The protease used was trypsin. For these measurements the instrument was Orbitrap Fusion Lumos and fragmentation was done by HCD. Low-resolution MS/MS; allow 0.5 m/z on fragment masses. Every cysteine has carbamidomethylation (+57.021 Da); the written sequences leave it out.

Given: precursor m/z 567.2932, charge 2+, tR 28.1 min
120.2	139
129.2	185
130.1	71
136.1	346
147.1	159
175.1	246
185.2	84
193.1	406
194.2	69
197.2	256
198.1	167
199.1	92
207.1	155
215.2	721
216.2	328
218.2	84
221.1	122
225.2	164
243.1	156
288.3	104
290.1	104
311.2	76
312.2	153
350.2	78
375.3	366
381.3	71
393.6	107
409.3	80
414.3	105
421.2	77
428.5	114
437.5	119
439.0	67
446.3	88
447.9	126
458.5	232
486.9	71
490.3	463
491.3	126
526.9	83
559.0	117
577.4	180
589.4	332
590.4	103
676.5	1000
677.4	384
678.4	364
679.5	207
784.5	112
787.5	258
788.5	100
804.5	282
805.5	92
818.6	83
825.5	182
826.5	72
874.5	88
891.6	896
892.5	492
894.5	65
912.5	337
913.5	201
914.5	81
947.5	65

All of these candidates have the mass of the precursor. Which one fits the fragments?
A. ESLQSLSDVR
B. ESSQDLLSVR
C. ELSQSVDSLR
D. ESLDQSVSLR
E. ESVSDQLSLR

The answer is ELSQSVDSLR, option C. Ion matches (b and y): 5 for A, 1 for B, 11 for C, 4 for D and 5 for E.

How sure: firm
Labelled peaks: 175.1: y1, 288.3: y2, 375.3: y3, 490.3: y4, 589.4: y5, 676.5: y6, 804.5: y7, 891.6: y8, 446.3: y8++, 243.1: b2, 787.5: y7-NH3, 874.5: y8-NH3, 225.2: b2-H2O, 312.2: b3-H2O, 215.2: a2, 491.3: y4 13C, 590.4: y5 13C, 677.4: y6 13C, 788.5: y7-NH3 13C, 805.5: y7 13C, 892.5: y8 13C